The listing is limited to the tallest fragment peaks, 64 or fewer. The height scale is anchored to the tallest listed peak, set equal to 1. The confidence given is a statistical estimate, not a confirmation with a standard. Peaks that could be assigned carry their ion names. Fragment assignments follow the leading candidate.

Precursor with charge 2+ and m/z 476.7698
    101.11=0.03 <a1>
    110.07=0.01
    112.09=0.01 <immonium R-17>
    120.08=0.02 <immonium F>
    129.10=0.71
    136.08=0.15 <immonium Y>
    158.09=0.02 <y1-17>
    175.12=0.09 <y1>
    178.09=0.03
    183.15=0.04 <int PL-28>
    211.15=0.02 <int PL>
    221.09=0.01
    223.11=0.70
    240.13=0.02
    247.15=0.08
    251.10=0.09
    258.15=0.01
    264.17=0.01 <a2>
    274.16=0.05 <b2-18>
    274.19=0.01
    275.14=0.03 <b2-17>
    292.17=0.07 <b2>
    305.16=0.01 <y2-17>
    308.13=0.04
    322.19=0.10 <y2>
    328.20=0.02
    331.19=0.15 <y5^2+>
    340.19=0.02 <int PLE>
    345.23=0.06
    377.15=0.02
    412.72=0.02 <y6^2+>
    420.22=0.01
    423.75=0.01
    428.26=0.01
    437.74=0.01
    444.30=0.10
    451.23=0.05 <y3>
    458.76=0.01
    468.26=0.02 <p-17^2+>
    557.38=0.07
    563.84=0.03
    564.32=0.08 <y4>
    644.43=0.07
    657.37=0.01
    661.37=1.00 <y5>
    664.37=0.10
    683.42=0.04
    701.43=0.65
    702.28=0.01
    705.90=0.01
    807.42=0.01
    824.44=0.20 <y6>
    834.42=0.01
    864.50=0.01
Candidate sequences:
1. KYPLEFR [secure, 99%]
Elemental formula: C46H69N11O11; Calculated monoisotopic mass: 951.5178 Da; Intensity explained: 42%; Bonds covered: 6 of 6; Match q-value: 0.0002; Source protein: glutamate synthase (NADPH) (DEACI_1341, A0A8S0W2H4); Taxon: Acididesulfobacillus acetoxydans

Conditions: Species sampled: Acididesulfobacillus acetoxydans. The digestion used trypsin. Fragmentation by HCD; spectra measured on Orbitrap Exploris 480.